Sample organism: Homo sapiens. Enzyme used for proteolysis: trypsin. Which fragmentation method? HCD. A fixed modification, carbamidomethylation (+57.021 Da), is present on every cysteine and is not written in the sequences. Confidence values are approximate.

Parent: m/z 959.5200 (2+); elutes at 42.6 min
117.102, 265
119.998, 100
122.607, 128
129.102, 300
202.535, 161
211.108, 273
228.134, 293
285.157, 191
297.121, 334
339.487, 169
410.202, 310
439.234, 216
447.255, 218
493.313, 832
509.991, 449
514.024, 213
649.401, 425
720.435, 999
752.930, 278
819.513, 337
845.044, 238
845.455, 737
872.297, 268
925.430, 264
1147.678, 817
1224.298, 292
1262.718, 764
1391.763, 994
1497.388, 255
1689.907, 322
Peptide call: VQGGALEDSQLVAGVAFKK with an M+1 precursor 90%
Chemical formula: C85H141N23O27
Theoretical neutral mass: 1916.0367 Da
Bond coverage: 10 of 18
Species: Homo sapiens
Annotation:
ion	m/z
y(1)-H2O	129.102
b(2)-NH3	211.108
b(2)	228.134
b(3)	285.157
y(4)	493.313
y(6)	649.401
y(7)	720.435
y(14)++	752.930
y(8)	819.513
y(17)++	845.455
y(11)	1147.678
y(12)	1262.718
y(13)	1391.763
y(17)	1689.907